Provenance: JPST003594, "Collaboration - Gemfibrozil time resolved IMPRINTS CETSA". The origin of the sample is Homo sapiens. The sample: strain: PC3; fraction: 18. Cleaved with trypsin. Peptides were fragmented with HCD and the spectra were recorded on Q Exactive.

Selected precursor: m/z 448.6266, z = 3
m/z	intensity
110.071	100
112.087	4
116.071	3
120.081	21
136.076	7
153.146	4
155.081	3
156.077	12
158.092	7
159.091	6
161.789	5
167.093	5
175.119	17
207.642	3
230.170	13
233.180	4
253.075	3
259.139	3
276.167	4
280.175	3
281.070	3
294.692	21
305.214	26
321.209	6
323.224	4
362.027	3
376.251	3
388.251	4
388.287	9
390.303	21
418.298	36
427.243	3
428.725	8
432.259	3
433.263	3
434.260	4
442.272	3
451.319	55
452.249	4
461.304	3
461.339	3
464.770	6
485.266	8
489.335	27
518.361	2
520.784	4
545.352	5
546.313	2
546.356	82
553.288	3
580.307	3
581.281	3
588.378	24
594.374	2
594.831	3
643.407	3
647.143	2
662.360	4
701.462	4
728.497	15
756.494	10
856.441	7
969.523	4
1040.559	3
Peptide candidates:
* (tmtpro)-LAGPLHK(tmtpro) 99%
Modifications: a TMTpro tag on the N-terminus and a TMTpro tag on K7
Calculated mass: 1342.8582 Da
Precursor mass error: -0.2 ppm
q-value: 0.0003
Protein match: Ankyrin repeat and MYND domain-containing protein 2 (ANKMY2, Q8IV38)
Residues: 160-166
Protein's organism: Homo sapiens
Precursor neutral mass: 1342.858 Da
Explained peaks: y1 451.32, y2 588.38, y2^2 294.69, y3 701.46, b1 418.30, b2 489.34, b3 546.36, b4 643.41, b5 756.49, a1 390.30, a2 461.34, a3 518.36, a5 728.50, internal GP 155.08, imm(H) 110.07, whole tag 305.21